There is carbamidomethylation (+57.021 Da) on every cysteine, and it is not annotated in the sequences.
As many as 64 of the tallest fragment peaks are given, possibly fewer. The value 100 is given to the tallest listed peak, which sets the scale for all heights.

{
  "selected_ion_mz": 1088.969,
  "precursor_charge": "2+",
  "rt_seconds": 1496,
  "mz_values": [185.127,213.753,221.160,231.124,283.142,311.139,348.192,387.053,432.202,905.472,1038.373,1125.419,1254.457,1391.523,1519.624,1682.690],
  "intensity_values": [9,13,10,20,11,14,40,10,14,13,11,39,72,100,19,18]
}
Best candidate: IAYFYKHESCGQCTPCR
How sure: 99%
Alternative assignments: none close
Mods: only the fixed ones | Intensity explained: 87% | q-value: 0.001 | From protein: NADH-quinone oxidoreductase subunit F (SAMN04488557_2062, A0A1I7NG43) | Residues: 335-351 | Neutral mass: 2175.923 Da | Order not fixed by the main ion series: I1-A2, C10-T14, P15-R17
Fragment matches:
432.202: y3
1038.373: y8
1125.419: y9
1254.457: y10
1391.523: y11
1519.624: y12
1682.690: y13
185.127: b2
348.192: b3
905.472: b7-H2O
283.142: YF-CO internal
311.139: YF internal

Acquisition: Species sampled: Hyphomicrobium sp. MC8b. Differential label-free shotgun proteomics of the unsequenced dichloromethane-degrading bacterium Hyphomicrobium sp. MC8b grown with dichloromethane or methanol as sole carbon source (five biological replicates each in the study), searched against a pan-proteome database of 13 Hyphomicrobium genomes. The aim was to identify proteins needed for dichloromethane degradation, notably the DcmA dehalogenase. Recorded for this sample: strain: MC8b; material: cells; medium: mineral minimal medium; time: exponential phase; genome: PRJEB40967. Proteins were digested with trypsin. MS instrument: Q Exactive HF.